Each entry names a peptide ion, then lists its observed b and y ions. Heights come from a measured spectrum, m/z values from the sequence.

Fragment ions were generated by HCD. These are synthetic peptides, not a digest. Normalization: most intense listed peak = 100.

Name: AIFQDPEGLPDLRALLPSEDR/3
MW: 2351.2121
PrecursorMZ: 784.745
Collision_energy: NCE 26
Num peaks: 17
175.119 3 y1
185.128 11 b2
290.146 2 y2
332.197 5 b3
460.255 2 b4
575.282 7 b5
585.336 17 y10^2
603.273 3 y5
691.375 15 y12^2
747.917 2 y13^2
776.428 9 y14^2
840.949 3 y15^2
889.476 100 y16^2
946.989 35 y17^2
971.483 2 b9
1011.019 11 y18^2
1084.553 13 y19^2

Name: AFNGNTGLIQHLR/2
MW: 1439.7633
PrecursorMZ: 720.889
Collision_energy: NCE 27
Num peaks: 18
175.119 38 y1
219.113 40 b2
288.203 27 y2
333.156 13 b3
425.262 42 y3
504.220 11 b5
553.320 69 y4
554.815 29 y10^2
611.836 91 y11^2
666.405 49 y5
685.370 20 y12^2
779.489 13 y6
836.510 100 y7
937.558 56 y8
1051.601 16 y9
1108.622 58 y10
1222.665 42 y11
1266.659 18 b12

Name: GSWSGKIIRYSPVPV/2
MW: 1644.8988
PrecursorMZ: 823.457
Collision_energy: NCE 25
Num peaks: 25
215.139 82 y2
411.260 4 y4
418.172 3 b4
498.292 2 y5
586.364 1 y10^2
603.289 3 b6
614.874 2 y11^2
618.330 7 b11^2
658.390 5 y12^2
666.857 8 b12^2
716.391 100 b13^2
751.430 4 y13^2
764.917 8 b14^2
794.946 1 y14^2
817.457 5 y7
829.457 4 b8
930.541 8 y8
985.558 3 b9
1043.625 9 y9
1148.621 2 b10
1171.720 2 y10
1228.741 5 y11
1235.653 8 b11
1315.773 3 y12
1431.774 36 b13

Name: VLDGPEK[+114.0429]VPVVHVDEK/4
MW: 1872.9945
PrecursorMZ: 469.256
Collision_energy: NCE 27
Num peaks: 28
147.113 16 y1
213.160 31 b2
276.155 49 y2
308.171 5 y8^3
314.158 14 y5^2
328.187 8 b3
363.693 10 y6^2
391.182 8 y3
413.227 12 y7^2
427.224 5 b7^2
461.753 100 y8^2
462.258 47 b12^3
490.251 14 y4
497.272 49 y12^3
511.287 27 y9^2
516.279 38 y13^3
554.621 57 y14^3
592.316 26 y15^3
627.310 33 y5
632.356 9 y10^2
696.878 8 y11^2
726.378 36 y6
745.404 12 y12^2
773.915 18 y13^2
825.446 11 y7
831.428 9 y14^2
853.441 16 b7
922.499 44 y8